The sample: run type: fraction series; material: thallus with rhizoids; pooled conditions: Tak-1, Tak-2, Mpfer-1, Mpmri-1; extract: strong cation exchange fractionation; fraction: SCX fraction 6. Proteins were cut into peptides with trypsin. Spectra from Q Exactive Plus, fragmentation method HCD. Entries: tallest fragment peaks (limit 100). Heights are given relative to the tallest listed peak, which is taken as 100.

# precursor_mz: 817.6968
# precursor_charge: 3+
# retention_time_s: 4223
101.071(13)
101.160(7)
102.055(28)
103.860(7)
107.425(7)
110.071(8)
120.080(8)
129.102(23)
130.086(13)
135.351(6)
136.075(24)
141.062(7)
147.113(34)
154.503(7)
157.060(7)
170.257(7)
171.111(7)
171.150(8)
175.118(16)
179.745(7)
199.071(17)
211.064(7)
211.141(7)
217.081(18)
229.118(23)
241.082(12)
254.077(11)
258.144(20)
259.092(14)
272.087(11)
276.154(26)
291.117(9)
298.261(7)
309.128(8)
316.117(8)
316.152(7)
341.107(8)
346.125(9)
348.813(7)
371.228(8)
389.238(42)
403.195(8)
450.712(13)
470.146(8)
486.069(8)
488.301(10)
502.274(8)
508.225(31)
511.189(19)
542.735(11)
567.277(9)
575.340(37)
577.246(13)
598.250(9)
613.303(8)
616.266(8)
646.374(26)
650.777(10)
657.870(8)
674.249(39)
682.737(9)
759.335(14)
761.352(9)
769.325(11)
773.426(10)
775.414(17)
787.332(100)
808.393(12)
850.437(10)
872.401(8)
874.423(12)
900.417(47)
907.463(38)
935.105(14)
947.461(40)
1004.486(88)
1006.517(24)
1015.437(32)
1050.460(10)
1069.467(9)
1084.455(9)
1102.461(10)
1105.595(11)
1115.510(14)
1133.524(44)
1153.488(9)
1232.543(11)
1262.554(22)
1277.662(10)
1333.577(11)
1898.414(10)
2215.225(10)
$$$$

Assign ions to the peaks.
y1 at 147.113, y2 at 276.154, y3 at 389.238, y4 at 488.301, y5 at 575.340, y6 at 646.374, y7 at 775.414, y9 at 947.461, y10 at 1004.486, y11 at 1133.524, y12 at 1262.554, b3 at 309.128, b5 at 511.189, b6 at 674.249, b7 at 787.332, b8 at 900.417, b8++ at 450.712, b9 at 1015.437, b9++ at 508.225, b10 at 1102.461, y1-H2O at 129.102, y1-NH3 at 130.086, y2-H2O at 258.144, y3-H2O at 371.228, y11-H2O at 1115.510, b3-H2O at 291.117, b7-H2O at 769.325, b10-H2O at 1084.455, b10-H2O++ at 542.735, b12-H2O++ at 650.777, a7 at 759.335, internal-SE-H2O at 199.071, internal-SE at 217.081, internal-LD at 229.118, internal-EE-H2O at 241.082, internal-EE at 259.092, internal-SEE at 346.125, imm E at 102.055, imm H at 110.071, imm Y at 136.075

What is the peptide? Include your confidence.
- NGHSDYLLDSSEEGGDEASVIEK (secure)

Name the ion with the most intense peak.
m/z 787.332 is due to b7, that is, the first 7 residues (NGHSDYL), charge 1+.